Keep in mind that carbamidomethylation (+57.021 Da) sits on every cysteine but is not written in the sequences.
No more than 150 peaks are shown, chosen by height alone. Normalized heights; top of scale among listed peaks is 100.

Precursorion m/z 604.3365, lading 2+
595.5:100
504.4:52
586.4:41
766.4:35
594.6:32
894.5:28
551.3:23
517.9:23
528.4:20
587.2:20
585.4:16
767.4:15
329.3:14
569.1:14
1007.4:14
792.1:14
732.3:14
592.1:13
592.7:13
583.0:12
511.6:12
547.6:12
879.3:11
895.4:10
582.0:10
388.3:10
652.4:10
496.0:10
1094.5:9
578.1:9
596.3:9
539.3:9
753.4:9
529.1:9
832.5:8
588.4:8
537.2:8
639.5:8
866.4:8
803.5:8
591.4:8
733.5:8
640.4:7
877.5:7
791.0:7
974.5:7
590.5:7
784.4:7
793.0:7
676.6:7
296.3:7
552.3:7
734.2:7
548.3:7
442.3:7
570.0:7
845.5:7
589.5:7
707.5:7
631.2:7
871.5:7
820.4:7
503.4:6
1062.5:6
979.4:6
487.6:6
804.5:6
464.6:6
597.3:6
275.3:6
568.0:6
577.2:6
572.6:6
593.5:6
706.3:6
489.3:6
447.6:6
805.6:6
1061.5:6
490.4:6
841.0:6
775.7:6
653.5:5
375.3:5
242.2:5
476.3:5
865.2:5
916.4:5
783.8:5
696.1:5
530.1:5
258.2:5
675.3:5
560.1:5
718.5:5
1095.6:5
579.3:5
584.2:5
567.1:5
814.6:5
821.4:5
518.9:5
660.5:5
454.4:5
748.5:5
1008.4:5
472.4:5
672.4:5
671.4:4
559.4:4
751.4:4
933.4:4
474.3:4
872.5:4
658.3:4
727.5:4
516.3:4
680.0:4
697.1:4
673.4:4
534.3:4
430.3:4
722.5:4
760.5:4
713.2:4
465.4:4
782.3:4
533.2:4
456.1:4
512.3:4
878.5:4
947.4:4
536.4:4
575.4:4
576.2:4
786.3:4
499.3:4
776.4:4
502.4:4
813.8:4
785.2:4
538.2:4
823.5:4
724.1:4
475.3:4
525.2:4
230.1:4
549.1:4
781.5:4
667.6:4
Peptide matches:
1. ISLQNTYIQK | 99%
Theoretical neutral mass: 1206.6608 Da
Matched intensity: 29%
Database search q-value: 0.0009
Protein: Toll-like receptor 4 (CGI_10009217, K1PX11)
Location: 120-129
Organism: Magallana gigas
Order not shown by the fragments: none
Fragment ions:
595.5	precursor-H2O++
504.4	y8++
766.4	y6
894.5	y7
551.3	y4
767.4	y6 isotope
1007.4	y8
895.4	y7 isotope
388.3	y3
652.4	y5
1094.5	y9
539.3	b5-NH3
552.3	y4 isotope
442.3	b4
820.4	b7
275.3	y2
1061.5	b9
653.5	y5 isotope
1095.6	y9 isotope
1008.4	y8 isotope
933.4	b8

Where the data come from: Derived from Magallana gigas. Sample details: material: gill mitochondria; extract: phosphoprotein-enriched mitochondrial proteins. Proteins were digested with trypsin. The data were collected using CID fragmentation. MS2 resolution: low (0.5 m/z tolerance).